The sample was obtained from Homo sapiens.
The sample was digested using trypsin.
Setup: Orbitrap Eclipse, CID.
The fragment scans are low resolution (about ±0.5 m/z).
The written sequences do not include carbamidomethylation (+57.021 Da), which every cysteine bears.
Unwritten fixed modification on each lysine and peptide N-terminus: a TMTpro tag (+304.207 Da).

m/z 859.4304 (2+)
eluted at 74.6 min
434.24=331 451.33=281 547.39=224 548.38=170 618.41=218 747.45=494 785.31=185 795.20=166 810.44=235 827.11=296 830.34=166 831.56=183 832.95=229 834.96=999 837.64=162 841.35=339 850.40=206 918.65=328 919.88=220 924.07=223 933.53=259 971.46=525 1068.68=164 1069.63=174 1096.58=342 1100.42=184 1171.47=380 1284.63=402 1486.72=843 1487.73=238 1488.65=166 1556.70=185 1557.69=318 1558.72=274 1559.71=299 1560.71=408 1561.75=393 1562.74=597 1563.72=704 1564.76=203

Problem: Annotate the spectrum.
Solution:
* 785.31 = y6
* 971.46 = y7 +W
* 1100.42 = y8 +E
* 1171.47 = y9 +A
* 1284.63 = y10 +L
* 434.24 = b1 +E
* 547.39 = b2 +L
* 618.41 = b3 +A
* 747.45 = b4 +E
* 933.53 = b5 +W
* 1096.58 = b6 +Y
* 1486.72 = b9 +FQD
* 850.40 = precursor-H2O++
* 1487.73 = b9 M+1

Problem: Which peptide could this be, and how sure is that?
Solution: ELAEWYFQDGR, very strong